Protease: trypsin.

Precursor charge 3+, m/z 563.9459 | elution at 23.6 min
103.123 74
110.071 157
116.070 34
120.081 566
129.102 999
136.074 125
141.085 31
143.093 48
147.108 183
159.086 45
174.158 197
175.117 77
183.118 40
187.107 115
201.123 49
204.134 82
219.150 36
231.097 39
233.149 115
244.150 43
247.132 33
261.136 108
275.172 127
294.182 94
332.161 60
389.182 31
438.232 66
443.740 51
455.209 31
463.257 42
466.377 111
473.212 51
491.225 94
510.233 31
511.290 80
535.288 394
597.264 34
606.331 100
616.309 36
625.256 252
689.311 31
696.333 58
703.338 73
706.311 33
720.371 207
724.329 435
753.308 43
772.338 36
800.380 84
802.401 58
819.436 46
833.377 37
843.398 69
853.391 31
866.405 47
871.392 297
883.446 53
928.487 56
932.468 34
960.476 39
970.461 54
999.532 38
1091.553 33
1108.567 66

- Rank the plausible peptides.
  DVSHGEVFVNAPYAGK
Conf.: 0.99

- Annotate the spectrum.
  110.071  Imm-H
120.081  Imm-F
129.102  y1-H2O
136.074  Imm-Y
187.107  a2
204.134  y2
275.172  y3
332.161  int APY
389.182  int PYAG
438.232  y4
535.288  y5
597.264  a6
606.331  y6
625.256  b6
696.333  a7
703.338  y7-NH3
706.311  b7-H2O
720.371  y7
724.329  b7
802.401  y8-NH3
819.436  y8
843.398  a8
853.391  b8-H2O
871.392  b8
970.461  b9

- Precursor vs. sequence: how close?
  The error is 0.0 ppm, given a calculated m/z of 563.9459.